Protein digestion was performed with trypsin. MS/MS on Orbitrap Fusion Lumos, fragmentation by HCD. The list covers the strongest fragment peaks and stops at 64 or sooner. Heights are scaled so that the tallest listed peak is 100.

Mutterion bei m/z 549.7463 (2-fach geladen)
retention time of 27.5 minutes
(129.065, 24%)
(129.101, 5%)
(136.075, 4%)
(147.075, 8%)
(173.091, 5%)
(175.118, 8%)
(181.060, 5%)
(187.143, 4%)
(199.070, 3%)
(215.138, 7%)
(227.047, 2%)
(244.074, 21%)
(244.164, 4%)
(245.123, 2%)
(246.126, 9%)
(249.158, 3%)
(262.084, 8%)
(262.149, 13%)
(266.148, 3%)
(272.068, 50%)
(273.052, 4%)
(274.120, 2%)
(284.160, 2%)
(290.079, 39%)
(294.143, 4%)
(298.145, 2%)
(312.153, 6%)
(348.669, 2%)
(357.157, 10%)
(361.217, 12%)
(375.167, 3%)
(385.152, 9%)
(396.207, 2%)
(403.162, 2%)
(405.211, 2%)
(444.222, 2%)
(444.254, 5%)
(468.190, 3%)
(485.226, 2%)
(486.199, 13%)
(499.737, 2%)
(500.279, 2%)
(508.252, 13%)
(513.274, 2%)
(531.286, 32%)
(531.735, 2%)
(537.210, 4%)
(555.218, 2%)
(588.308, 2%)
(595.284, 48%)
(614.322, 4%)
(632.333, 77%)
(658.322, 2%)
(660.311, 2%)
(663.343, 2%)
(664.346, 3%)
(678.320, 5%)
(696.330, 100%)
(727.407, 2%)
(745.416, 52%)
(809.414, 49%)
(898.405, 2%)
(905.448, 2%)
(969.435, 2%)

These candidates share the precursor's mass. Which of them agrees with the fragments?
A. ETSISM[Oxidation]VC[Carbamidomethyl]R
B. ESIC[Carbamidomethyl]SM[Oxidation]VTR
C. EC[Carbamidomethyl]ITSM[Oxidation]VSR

C; EC[Carbamidomethyl]ITSM[Oxidation]VSR. The number of matched b and y ions is 3 for A, 3 for B and 14 for C.

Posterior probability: 0.99
Explained peaks:
175.118 → y1
187.143 → int IT-CO
215.138 → int IT
245.123 → y2-NH3
246.126 → int C[Carbamidomethyl]I-CO
262.084 → a2
262.149 → y2
266.148 → y5-CH4SO++
272.068 → b2-H2O
274.120 → int C[Carbamidomethyl]I
290.079 → b2
298.145 → y5++
348.669 → y6++
361.217 → y3
375.167 → a3
385.152 → b3-H2O
396.207 → y7-H2O++
403.162 → b3
405.211 → y7++
444.254 → y4-CH4SO
485.226 → y8++
486.199 → b4-H2O
508.252 → y4
531.286 → y5-CH4SO
595.284 → y5
632.333 → y6-CH4SO
678.320 → y6-H2O
696.330 → y6
745.416 → y7-CH4SO
809.414 → y7
905.448 → y8-CH4SO
969.435 → y8